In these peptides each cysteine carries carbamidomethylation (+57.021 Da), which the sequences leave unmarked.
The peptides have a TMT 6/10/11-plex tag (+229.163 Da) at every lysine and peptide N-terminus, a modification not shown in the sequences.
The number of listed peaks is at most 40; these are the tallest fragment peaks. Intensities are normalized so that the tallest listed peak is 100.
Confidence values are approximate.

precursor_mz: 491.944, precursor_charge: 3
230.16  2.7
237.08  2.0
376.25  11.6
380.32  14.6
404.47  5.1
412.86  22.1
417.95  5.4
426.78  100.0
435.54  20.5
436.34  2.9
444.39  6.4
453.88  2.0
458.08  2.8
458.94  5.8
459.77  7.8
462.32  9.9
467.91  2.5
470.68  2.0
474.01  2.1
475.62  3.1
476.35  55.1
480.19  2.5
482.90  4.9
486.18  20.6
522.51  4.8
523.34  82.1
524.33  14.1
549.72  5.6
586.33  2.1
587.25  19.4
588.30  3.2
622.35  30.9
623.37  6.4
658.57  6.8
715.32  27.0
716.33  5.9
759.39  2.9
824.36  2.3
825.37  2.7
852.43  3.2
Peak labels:
376.25 → y1+
380.32 → y4++
426.78 → b5++
444.39 → y5++
476.35 → b6++
486.18 → parent-H2O+++
523.34 → y2+
524.33 → y2+ isotope
549.72 → b7++
587.25 → b3+
588.30 → b3+ isotope
622.35 → y3+
623.37 → y3+ isotope
715.32 → b4+
716.33 → b4+ isotope
759.39 → y4+
852.43 → b5+
Assignment: NNEQHVFK
Est. probability: 99%
Calculated monoisotopic mass: 1472.8142 Da
Matched intensity: 77%
Backbone bonds with an ion: 5 of 7
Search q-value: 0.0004
Neutral mass: 1472.810 Da
Stretches of unproven order: N1-E3

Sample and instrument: This one is from Rattus norvegicus. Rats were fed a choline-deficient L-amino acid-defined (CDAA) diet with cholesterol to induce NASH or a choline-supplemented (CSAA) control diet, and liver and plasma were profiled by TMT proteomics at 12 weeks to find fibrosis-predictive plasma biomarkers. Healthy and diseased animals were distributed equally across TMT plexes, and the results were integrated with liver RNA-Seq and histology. Conditions of this sample: strain: Han Wistar (RjHan:WI); time: 12 weeks on diet; diet: CDAA and CSAA animals mixed in one TMT plex. Peptides were produced with trypsin as the protease. Instrument: Orbitrap Fusion Lumos, CID. Low-resolution MS/MS; allow 0.5 m/z on fragment masses.